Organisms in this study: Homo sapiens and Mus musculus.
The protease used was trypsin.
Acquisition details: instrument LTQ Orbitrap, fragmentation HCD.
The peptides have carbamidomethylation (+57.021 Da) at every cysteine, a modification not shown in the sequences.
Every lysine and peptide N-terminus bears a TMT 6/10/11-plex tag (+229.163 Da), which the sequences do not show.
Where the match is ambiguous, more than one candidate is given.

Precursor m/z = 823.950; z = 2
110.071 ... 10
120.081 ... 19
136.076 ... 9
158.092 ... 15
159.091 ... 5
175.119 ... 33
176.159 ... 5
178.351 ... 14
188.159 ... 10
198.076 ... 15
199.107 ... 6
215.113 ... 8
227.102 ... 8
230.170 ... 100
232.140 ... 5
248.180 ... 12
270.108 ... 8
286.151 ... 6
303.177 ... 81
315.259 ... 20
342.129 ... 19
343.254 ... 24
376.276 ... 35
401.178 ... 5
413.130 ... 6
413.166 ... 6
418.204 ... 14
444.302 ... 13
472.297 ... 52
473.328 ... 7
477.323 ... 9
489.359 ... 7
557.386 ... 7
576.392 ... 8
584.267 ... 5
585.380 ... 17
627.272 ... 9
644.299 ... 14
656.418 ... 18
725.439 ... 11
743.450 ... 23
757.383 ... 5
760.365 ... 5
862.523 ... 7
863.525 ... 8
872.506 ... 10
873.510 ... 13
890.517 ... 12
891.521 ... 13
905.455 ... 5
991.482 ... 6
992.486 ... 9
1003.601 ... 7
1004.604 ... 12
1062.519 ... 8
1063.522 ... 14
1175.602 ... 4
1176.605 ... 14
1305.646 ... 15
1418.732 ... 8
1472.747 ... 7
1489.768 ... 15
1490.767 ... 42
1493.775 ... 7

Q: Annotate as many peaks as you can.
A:
y(1) +R: 175.119
y(2) +G: 232.140
y(3) +A: 303.177
y(4) +D: 418.204
y(6) +PE: 644.299
y(7) +L: 757.383
y(9) +SF: 991.482
y(10) +A: 1062.519
y(11) +I: 1175.602
b(1) +L: 343.254
b(2) +E: 472.297
b(3) +I: 585.380
b(4) +A: 656.418
b(5) +S: 743.450
b(6) +F: 890.517
b(7) +L: 1003.601
y(1)-NH3: 158.092
y(2)-NH3: 215.113
y(3)-NH3: 286.151
y(4)-NH3: 401.178
y(6)-NH3: 627.272
b(5)-H2O: 725.439
b(6)-H2O: 872.506
a(1): 315.259
a(2): 444.302
a(3): 557.386
a(6): 862.523
internal PE-CO: 199.107
internal PE: 227.102
internal PED: 342.129
internal PEDA: 413.166
immonium F: 120.081
cleaved tag: 230.170
b(6) 13C: 891.521

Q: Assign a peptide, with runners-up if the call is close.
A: LEIASFLPEDAGR
Match confidence: secure, 99%

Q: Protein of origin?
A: Fibroblast growth factor receptor 4 (FGFR4, P22455, Homo sapiens), residues 86 to 98; the same sequence is also encoded elsewhere (other genes: 1).

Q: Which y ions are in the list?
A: y1, y2, y3, y4, y6, y7, y9, y10 and y11.

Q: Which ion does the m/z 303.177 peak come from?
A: The peak at m/z 303.177 is y(3): the last 3 residues (AGR), charge 1+.